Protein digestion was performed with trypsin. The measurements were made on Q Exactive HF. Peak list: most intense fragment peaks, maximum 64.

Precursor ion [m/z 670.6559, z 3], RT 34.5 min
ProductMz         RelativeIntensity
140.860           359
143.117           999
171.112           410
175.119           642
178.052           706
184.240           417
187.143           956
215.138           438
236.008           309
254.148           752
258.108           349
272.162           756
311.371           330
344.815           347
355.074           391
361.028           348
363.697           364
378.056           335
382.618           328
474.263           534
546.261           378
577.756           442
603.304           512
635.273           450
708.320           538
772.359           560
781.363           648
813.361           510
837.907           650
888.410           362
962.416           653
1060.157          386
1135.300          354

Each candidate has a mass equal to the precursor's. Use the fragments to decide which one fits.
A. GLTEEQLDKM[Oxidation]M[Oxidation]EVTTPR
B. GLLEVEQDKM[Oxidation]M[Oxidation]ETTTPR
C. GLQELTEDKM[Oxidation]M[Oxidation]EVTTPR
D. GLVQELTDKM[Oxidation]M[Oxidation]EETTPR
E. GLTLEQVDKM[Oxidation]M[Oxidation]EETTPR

E, that is, GLTLEQVDKM[Oxidation]M[Oxidation]EETTPR.

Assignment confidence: 99%
Peak identities:
143.12 → a2
272.16 → b3
254.15 → b3-H2O
962.42 → y8-CH4SO
781.36 → y13-CH4SO^2
175.12 → y1
474.26 → y4
603.30 → y5
813.36 → y13^2
635.27 → y10^2
577.76 → y9^2
171.11 → b2